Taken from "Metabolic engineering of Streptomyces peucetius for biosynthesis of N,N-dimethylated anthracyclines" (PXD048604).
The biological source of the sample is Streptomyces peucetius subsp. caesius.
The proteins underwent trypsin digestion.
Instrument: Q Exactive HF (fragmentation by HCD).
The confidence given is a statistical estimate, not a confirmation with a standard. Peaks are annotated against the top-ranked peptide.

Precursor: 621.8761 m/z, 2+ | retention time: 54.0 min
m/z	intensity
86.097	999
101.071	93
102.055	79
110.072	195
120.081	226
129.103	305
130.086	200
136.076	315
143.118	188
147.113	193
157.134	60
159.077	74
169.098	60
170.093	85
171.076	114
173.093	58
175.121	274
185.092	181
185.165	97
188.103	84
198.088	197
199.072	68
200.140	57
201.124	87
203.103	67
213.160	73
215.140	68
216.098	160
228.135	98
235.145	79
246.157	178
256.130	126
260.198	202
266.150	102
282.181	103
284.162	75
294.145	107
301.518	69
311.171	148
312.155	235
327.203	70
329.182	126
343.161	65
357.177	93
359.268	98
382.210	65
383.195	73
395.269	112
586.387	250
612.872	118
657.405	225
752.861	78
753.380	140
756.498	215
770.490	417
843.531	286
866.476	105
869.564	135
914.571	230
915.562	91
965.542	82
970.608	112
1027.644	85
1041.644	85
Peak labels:
86.10  immonium L/I
101.07  a1+
129.10  y1-H2O+
130.09  y1-NH3+
147.11  y1+
159.08  int. AS
185.17  int. LV-CO
188.10  a2+
198.09  b2-H2O+
199.07  b2-NH3+
201.12  int. SL
213.16  int. LV
216.10  b2+
228.14  int. GLG
260.20  y2+
311.17  b3-H2O+
312.16  b3-NH3+
327.20  int. GGLV
329.18  b3+
359.27  y3+
382.21  b4-H2O+
383.20  b4-NH3+
586.39  y6+
612.87  parent-H2O++
753.38  b9-H2O+
756.50  y8+
843.53  y9+
866.48  b10-H2O+
914.57  y10+
965.54  b11-H2O+
1027.64  y11+
Peptide: QSLASGLGGLVLK (near certain)
PTMs: none
Formula: C55H99N15O17
Monoisotopic mass: 1241.7343 Da
Mass error: +2.7 ppm
Share of listed intensity explained: 55%
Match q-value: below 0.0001
Measured neutral mass: 1241.738 Da
Residues the ladder does not order: Q1-S2, G6-L7, G8-L10